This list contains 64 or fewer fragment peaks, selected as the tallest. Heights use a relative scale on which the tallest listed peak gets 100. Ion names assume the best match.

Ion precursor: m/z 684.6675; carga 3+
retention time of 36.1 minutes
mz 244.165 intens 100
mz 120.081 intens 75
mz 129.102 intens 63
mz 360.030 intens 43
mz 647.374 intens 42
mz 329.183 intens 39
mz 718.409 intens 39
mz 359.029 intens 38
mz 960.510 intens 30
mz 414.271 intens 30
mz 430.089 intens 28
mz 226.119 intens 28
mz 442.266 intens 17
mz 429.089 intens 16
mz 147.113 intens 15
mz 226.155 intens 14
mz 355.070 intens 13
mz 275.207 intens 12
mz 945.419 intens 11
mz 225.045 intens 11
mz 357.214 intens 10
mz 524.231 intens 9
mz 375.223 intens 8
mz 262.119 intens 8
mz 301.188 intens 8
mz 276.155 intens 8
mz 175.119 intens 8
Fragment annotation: y1 +K at 147.113, y2 +K at 275.207, y6 at 647.374, y7 +A at 718.409, y9 +NQ at 960.510, b3 +DKI at 357.214, b8 at 945.419, y1-H2O at 129.102, b2-H2O at 226.119, TAK internal at 301.188, imm F at 120.081
Interpretation: DKIESDEQFNQAAETAKK
Assignment confidence: fairly confident
Modified residues: none | Calculated monoisotopic mass: 2050.9807 Da | Precursor error: -0.0 ppm | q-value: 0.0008 | Protein: Pyrophosphate--fructose 6-phosphate 1-phosphotransferase subunit beta (PFP-BETA, A0A3Q7I7K7) | Residues: 164-181 | Taxon: Solanum lycopersicum | Observed mass: 2050.981 Da | Residues the ladder does not order: D1-I3, E4-Q8, N10-Q11, A13-A16

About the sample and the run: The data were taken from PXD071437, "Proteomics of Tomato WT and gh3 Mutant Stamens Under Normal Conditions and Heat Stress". Biological source: Solanum lycopersicum. Sample conditions: strain: Micro-Tom; material: stamens from 10 mm floral buds. The protein sample was treated with trypsin for digestion. Analysis was carried out on Q Exactive.